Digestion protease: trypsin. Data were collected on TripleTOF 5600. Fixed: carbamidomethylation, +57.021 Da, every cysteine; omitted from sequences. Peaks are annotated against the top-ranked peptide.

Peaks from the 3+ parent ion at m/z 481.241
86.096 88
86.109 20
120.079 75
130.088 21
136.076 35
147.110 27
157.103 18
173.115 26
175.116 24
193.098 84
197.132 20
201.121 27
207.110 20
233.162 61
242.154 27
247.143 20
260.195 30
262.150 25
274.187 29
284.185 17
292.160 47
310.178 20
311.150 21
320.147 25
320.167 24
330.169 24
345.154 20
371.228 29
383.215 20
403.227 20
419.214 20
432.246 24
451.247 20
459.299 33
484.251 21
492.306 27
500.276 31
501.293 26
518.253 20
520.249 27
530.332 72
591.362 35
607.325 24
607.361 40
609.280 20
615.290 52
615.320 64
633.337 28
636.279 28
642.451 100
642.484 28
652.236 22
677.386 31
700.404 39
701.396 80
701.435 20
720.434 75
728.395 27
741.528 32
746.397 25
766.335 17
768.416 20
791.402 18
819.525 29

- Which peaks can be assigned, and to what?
  147.110 = y1 +K | 260.195 = y2 +L | 459.299 = y4 +AQ | 530.332 = y5 +A | 677.386 = y6 +F | 345.154 = b3 +IAC | 636.279 = b5 +YQ | 130.088 = y1-17 | 371.228 = y3-17 | 86.096 = Imm-L/I | 120.079 = Imm-F | 136.076 = Imm-Y

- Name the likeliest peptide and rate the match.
  * IACYQEFAAQLK, 98%